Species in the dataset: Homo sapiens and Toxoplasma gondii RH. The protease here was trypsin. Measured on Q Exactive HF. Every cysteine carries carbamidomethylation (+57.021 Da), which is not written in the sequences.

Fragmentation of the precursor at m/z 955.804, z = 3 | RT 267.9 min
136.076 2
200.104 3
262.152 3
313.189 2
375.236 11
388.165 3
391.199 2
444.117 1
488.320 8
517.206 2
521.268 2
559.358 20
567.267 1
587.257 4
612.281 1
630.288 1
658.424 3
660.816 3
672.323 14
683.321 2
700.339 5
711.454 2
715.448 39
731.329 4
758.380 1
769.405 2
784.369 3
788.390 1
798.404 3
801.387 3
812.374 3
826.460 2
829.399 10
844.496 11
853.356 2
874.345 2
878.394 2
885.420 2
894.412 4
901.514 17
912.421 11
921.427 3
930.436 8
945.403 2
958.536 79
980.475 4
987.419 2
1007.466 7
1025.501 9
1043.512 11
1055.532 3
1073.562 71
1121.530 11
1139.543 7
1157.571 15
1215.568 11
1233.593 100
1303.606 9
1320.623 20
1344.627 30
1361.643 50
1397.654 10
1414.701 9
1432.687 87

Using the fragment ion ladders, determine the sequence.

With a charge of 3+, the precursor at m/z 955.804 amounts to 2864.390 Da as a neutral molecule.

y series from the C-terminal end, starting value H2O + H+ (19.018):
y2 262.152: +243.134 = a gap that could be D + K, or R + S
y3 375.236: +113.084 = L/I
y4 488.320: +113.084 = L/I
y5 559.358: +71.038 = A
y6 658.424: +99.066 = V
y7 715.448: +57.024 = G
y8 844.496: +129.048 = E
y9 901.514: +57.018 = G
y10 958.536: +57.022 = G
y11 1073.562: +115.026 = D
y12 1233.593: +160.031 = C(+57.02)
y13 1361.643: +128.050 = Q
y14 1432.687: +71.044 = A
Final y -> MH+: 1432.71 = residues left unassigned

Take a proton (1.007) as the start and read the b series from the N-terminus:
b2 200.104: +199.097 = a gap that could be A + Q
b3 313.189: +113.085 = L/I
b5 587.257: +274.068 = a gap that could be C(+57.02) + N
b6 700.339: +113.082 = L/I
b7 829.399: +129.060 = E
b8 930.436: +101.037 = T
b9 1043.512: +113.076 = L/I
b10 1157.571: +114.059 = N
b11 1320.623: +163.052 = Y

The complement of y 1432.687 lies 113.09 from b 1320.623: L/I

These steps get as far as [gap 199.097]L[gap 274.068]LETLNYLAQCDGGEGVALL[gap 243.134], leaving the gaps open. Any L could be I.

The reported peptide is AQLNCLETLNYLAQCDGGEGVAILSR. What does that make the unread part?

AQ weighs 199.096, for the gap of 199.097.
NC(cam) weighs 274.074, for the gap of 274.068.
SR weighs 243.133, for the gap of 243.134.
Calculated mass 2864.380 Da; observed 2864.390 Da.

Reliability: 0.99
Annotated peaks: y_12 (1233.593), y_14 (1432.687), y_10 (958.536), y_11 (1073.562), y_13 (1361.643), y_7 (715.448), y_13-NH3 (1344.627), y_5 (559.358), b_11 (1320.623), y_9 (901.514), b_10 (1157.571), y_13-H2O(2+) (672.323), y_3 (375.236), y_12-H2O (1215.568), b_9 (1043.512), b_8-H2O (912.421), y_8 (844.496), b_7 (829.399), b_11-NH3 (1303.606), b_9-H2O (1025.501), b_8 (930.436), y_4 (488.320), b_10-H2O (1139.543), b_6 (700.339), b_5 (587.257), y_2 (262.152), y_6 (658.424), b_2 (200.104), b_7-NH3 (812.374), internal LNC (388.165), internal LNY (391.199), Imm-Y (136.076), b_6-NH3 (683.321), b_3 (313.189), internal NCLE (517.206)